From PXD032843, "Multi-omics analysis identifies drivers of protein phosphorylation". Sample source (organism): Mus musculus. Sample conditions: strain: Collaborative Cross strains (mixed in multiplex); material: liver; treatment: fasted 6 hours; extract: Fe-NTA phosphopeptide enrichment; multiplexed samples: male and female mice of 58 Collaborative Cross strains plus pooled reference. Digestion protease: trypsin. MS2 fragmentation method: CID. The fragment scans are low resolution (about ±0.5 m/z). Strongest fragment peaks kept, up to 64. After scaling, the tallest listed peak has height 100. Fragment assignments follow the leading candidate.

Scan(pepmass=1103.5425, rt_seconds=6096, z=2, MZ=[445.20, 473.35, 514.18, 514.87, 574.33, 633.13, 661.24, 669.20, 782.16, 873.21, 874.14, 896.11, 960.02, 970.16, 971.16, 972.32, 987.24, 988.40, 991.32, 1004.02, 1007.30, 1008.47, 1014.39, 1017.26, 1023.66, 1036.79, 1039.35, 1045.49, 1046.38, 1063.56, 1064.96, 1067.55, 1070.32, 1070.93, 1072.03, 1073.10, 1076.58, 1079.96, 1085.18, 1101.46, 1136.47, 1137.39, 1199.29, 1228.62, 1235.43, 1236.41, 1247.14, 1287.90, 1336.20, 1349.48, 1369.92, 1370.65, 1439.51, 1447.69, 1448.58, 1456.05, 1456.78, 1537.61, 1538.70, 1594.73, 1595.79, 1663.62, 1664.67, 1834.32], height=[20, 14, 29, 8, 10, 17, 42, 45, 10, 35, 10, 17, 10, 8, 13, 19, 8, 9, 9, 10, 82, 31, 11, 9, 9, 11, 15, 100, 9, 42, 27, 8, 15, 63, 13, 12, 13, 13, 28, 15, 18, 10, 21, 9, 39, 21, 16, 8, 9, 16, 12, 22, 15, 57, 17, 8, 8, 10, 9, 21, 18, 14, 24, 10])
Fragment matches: 1007.30 = y9 | 1447.69 = y13 | 669.20 = y6 | 661.24 = b4-H3PO4 | 1235.43 = y11 | 873.21 = b6-H3PO4 | 1008.47 = y9 iso1 | 514.18 = b3-H3PO4 | 1664.67 = b13-H3PO4 | 1236.41 = y11 iso1 | 1199.29 = b8 | 1594.73 = y14 | 445.20 = b2 | 972.32 = b7-H3PO4 | 1595.79 = y14 iso1 | 1136.47 = y10 | 1448.58 = y13 iso1 | 1101.46 = b8-H3PO4 | 1070.32 = b7 | 1439.51 = b11-H3PO4 | 1663.62 = y15-H3PO4 | 971.16 = b6 | 1137.39 = y10 iso1 | 782.16 = y7 | 1537.61 = b11 | 874.14 = b6-H3PO4 iso1 | 1538.70 = b11 iso1
Candidate: [TMT6plex]-SQS[Phospho]FPDVEPQLPQAPTR
Certainty: strong, 95%
Could also be: none in contention
Modified residues: a TMT 6/10/11-plex tag on the N-terminus and phosphorylation on S3
Calculated mass: 2205.0670 Da
Precursor error: +1.6 ppm
Backbone bonds with an ion: 8 of 16
From protein: Tensin-1 (Tns1, E9Q0S6)
Residues: 790-806
Species: Mus musculus
Neutral mass: 2205.070 Da